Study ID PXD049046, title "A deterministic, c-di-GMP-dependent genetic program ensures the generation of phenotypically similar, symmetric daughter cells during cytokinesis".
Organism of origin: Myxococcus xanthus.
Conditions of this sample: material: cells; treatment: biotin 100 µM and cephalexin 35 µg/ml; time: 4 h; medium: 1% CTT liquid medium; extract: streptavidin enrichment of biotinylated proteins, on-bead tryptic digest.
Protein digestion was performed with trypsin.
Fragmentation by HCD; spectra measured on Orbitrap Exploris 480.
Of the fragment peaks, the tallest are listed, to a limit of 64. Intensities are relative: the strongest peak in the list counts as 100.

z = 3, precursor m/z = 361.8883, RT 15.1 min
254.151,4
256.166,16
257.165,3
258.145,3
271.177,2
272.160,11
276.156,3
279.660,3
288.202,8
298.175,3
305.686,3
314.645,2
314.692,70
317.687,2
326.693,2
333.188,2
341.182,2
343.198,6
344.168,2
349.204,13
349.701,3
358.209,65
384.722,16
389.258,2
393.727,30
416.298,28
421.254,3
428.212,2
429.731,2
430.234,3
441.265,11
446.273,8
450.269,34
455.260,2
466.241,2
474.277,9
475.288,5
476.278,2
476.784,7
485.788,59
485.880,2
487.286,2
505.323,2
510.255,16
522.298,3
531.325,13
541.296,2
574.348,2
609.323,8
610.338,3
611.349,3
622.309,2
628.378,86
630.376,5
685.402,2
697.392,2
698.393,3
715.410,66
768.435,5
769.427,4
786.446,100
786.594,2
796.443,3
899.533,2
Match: IALASPDKIR
Certainty: 99%
Next best: nothing close
Elemental formula: C48H86N14O14
Mass error: -1.6 ppm
Cleavages seen: 8 of 9
Protein: DNA-directed RNA polymerase subunit beta' (rpoC, Q1D7U2)
Species: Myxococcus xanthus
Observed mass: 1082.643 Da
Annotated peaks: {"288.20": "y2+", "416.30": "y3+", "531.33": "y4+", "628.38": "y5+", "314.69": "y5++", "715.41": "y6+", "358.21": "y6++", "786.45": "y7+", "393.73": "y7++", "899.53": "y8+", "450.27": "y8++", "485.79": "y9++", "271.18": "y2-NH3+", "611.35": "y5-NH3+", "305.69": "y5-H2O++", "349.20": "y6-H2O++", "768.44": "y7-H2O+", "769.43": "y7-NH3+", "384.72": "y7-H2O++", "441.27": "y8-H2O++", "476.78": "y9-H2O++", "446.27": "b9-H2O++", "254.15": "int(LAS-H2O)", "256.17": "int(ALA)", "272.16": "int(LAS)", "341.18": "int(PDK)", "343.20": "int(ALAS)", "428.21": "int(SPDK)"}